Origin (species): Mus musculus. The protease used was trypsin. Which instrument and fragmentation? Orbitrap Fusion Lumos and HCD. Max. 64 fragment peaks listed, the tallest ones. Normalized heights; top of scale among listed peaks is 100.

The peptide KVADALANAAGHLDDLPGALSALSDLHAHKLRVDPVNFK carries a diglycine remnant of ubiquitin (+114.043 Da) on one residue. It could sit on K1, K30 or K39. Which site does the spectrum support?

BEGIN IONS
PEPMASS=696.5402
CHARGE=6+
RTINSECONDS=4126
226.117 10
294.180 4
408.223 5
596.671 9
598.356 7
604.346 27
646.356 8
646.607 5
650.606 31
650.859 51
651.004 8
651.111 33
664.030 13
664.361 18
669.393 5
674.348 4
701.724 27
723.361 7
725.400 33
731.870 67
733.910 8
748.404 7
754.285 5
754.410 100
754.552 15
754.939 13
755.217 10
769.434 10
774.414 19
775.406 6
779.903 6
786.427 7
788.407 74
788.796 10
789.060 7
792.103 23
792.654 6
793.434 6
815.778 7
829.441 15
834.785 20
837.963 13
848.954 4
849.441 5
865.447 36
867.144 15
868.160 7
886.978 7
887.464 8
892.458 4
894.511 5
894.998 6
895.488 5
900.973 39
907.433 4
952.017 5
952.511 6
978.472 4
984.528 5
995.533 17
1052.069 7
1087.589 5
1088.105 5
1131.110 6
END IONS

Assigned site K30: KVADALANAAGHLDDLPGALSALSDLHAHK[+114.0429]LRVDPVNFK. For y2 at 294.180 and y5 at 604.346, K30 gives a match and placement on K39 gives none. On the basis of b15(2+) at 731.870, y19(3+) at 754.410 and b16(2+) at 788.407, the site that fits is K30, not K1.

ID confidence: very strong, 99%
Fragment assignments: internal PGA = 226.117; y2 = 294.180; y3 = 408.223; y14(3+) = 596.671; b6 = 598.356; y5 = 604.346; y16(3+) = 664.030; y16(3+) M+1 = 664.361; b7 = 669.393; b14(2+) = 674.348; y17(3+) = 701.724; b15-17(2+) = 723.361; y18(3+) = 725.400; b15(2+) = 731.870; y11(2+) = 733.910; y19(3+) = 754.410; y12(2+) = 769.434; b16-17(2+) = 779.903; b16(2+) = 788.407; y20(3+) = 792.103; y21(3+) = 815.778; y13-17(2+) = 829.441; y22(3+) = 834.785; y13(2+) = 837.963; b18(2+) = 865.447; y23(3+) = 867.144; b19-17(2+) = 892.458; y14(2+) = 894.511; b19(2+) = 900.973; y15(2+) = 952.017; y15(2+) M+1 = 952.511; y16(2+) = 995.533; y17(2+) = 1052.069; y18(2+) = 1087.589; y19(2+) = 1131.110